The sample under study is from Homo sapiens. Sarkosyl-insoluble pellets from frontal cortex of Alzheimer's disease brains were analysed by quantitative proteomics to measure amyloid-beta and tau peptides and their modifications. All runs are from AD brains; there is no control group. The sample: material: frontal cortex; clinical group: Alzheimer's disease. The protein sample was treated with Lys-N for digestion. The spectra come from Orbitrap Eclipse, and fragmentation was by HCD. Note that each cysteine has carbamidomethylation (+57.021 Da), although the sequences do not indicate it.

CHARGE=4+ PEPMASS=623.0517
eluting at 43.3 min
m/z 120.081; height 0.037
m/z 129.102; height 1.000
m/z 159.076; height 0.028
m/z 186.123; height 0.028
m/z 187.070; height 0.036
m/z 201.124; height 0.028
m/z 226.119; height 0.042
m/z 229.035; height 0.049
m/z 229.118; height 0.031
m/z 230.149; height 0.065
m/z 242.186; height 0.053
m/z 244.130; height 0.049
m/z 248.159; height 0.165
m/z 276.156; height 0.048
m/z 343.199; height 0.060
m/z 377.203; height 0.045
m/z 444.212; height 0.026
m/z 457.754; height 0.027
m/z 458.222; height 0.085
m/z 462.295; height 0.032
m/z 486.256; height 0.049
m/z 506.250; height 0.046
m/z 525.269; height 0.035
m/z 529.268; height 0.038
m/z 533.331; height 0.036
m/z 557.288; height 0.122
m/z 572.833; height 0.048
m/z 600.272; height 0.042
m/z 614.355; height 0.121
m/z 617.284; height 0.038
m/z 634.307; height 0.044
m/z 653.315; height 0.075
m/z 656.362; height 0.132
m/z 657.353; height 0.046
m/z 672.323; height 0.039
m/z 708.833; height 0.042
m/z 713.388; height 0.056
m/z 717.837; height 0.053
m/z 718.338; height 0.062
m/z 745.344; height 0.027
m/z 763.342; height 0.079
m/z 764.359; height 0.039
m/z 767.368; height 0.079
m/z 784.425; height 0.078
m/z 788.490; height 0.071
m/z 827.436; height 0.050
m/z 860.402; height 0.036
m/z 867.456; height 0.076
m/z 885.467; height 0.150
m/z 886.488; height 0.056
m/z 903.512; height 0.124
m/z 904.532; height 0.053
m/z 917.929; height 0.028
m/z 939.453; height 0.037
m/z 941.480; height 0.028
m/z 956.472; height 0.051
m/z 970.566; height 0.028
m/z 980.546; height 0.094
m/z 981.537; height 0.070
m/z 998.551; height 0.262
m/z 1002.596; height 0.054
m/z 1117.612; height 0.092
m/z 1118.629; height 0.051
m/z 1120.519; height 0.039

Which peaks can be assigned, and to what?
656.362 b6+; 557.288 b5+; 767.368 y13++; 763.342 y6+; 653.315 y11++; 230.149 a2+; 718.338 y12++ M+1; 717.837 y12++; 956.472 b9+; 827.436 b8+; 486.256 b4+; 276.156 y2+; 506.250 y4+; 377.203 y3+; 634.307 y5+; 708.833 y12-H2O++; 617.284 y5-NH3+; 939.453 b9-NH3+; 860.402 y15++; 745.344 y6-H2O+; 444.212 internal-EGKE

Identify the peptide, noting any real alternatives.
KEDIAVNGEVEGKEEVEQETKE (0.99)